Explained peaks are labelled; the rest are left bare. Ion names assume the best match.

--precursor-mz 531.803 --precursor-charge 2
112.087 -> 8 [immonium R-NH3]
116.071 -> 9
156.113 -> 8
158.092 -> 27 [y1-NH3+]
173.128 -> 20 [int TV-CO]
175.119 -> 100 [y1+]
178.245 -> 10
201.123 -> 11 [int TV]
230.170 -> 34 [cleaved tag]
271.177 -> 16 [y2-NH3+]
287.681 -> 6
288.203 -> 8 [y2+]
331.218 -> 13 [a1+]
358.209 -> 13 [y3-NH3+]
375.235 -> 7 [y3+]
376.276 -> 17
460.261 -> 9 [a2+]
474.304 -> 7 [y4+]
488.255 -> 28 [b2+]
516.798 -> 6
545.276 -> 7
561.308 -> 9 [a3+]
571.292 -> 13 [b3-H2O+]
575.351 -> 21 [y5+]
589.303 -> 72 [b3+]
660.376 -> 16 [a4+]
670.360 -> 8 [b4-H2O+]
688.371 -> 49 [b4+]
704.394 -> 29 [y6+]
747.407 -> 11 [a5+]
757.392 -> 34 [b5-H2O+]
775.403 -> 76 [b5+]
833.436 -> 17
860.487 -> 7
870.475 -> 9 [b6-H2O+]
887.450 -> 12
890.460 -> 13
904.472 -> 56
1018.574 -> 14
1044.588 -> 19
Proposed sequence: (+229.16)-EETVSLR
Estimated probability: 0.99
Modified residues: a TMT 6/10/11-plex tag on the N-terminus
Calculated mass: 1061.5920 Da
From protein: Proteasome subunit beta type-1 (PSMB1, P20618)
Protein positions: 233-239
Order taken from the database: none

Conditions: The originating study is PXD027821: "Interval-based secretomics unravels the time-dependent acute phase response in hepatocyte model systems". Sample source (organism): Homo sapiens. Sample conditions: material: secretome (cell culture supernatant). The protein sample was treated with trypsin for digestion. Analysis was carried out on Q Exactive.